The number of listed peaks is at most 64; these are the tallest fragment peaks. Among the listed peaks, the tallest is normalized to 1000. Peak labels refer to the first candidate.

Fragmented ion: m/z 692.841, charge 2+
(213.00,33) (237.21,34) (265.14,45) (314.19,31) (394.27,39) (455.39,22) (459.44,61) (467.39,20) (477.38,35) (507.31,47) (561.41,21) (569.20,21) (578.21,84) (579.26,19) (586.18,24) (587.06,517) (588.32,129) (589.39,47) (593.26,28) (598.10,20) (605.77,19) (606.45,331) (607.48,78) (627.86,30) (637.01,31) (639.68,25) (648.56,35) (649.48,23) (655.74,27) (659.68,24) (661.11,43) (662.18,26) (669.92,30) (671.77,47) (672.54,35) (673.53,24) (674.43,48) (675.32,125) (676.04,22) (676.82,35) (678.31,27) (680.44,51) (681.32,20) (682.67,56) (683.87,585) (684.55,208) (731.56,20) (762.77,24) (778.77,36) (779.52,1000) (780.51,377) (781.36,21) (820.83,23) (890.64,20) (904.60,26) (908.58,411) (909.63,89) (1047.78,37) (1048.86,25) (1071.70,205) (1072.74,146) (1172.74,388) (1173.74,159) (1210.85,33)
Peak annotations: 459.44 b4-18; 467.39 y3; 477.38 b4; 578.21 y9-18(2+); 587.06 y9(2+); 588.32 b5-18; 589.39 b5-18 13C; 606.45 b5; 607.48 b5 13C; 683.87 prec-18(2+); 779.52 y6; 780.51 y6 13C; 908.58 y7; 909.63 y7 13C; 1047.78 b9; 1048.86 b9 13C; 1071.70 y8; 1072.74 y8 13C; 1172.74 y9; 1173.74 y9 13C; 1210.85 b10
Rank 1: LVTYEPSQEYR
Confidence in the match: near certain
Close rivals: nothing close
PTMs: none; Molecular formula: C62H93N15O21; Theoretical neutral mass: 1383.6670 Da; Matched intensity: 75%; Backbone bonds with an ion: 7 of 10; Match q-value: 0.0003; Precursor neutral mass: 1383.667 Da

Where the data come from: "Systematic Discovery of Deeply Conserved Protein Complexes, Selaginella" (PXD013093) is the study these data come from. The specimen is from Selaginella moellendorffii. Sample conditions: run type: fraction series; material: green tissue; extract: native protein extract, size exclusion chromatography; fraction: SEC fraction 30. Protein cleavage by trypsin. The measurements were made on Orbitrap Fusion Lumos. Expect fragment mass errors of up to 0.5 m/z.